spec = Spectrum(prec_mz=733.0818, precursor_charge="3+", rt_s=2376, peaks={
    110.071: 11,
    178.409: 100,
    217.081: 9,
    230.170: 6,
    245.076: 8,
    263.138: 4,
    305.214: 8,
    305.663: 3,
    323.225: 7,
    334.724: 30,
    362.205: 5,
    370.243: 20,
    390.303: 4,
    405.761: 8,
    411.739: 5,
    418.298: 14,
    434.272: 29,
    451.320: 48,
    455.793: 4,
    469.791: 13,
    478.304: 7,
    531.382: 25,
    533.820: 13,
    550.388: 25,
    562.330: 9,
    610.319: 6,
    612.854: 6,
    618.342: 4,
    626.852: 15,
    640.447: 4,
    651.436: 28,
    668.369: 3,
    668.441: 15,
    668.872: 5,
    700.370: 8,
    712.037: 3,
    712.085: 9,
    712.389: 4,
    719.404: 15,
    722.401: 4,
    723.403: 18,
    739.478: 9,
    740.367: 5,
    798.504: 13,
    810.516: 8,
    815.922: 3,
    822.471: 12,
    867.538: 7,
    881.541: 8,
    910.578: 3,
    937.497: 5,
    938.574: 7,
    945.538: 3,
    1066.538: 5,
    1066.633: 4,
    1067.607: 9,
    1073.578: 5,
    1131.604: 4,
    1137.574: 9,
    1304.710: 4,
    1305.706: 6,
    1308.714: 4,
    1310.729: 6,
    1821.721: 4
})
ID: [TMTpro]-ILHAAGAQGEM[Oxidation]FTVK[TMTpro]
Probability correct: 99%
Other possibilities: n/a
PTMs: a TMTpro tag on the N-terminus, oxidation on M11 and a TMTpro tag on K15
Error: +0.6 ppm
Intensity explained: 57%
Source protein: Protein Mdm4 (MDM4, O15151)
Protein positions: 36-50
Observed mass: 2196.224 Da
Stretches of unproven order: none
Fragment ions:
110.071 Imm-H
305.214 whole tag
334.724 b3(2+)
370.243 b4(2+)
390.303 a1
405.761 b5(2+)
418.298 b1
434.272 b6(2+)
451.320 y1
469.791 b7(2+)
531.382 b2
533.820 b8(2+)
550.388 y2
562.330 b9(2+)
618.342 b10-NH3(2+)
626.852 b10(2+)
640.447 a3
651.436 y3
668.441 b3
700.370 b11(2+)
739.478 b4
798.504 y4
810.516 b5
867.538 b6
881.541 y5-CH4SO
910.578 a7
938.574 b7
945.538 y5
1066.633 b8
1067.607 y7-CH4SO
1131.604 y7

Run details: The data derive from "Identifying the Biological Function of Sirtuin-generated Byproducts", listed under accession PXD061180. Sample from Homo sapiens. Sample details: strain: HCT116; material: cell lysate; extract: soluble fraction after 48-58 °C heat gradient; multiplexed treatments: water control, O-acetyl-ADP-ribose, ADP-ribose, nicotinamide, NAD, AMP (1 mM each). Digestion was done with trypsin. Spectra from Orbitrap Fusion Lumos, fragmentation method HCD.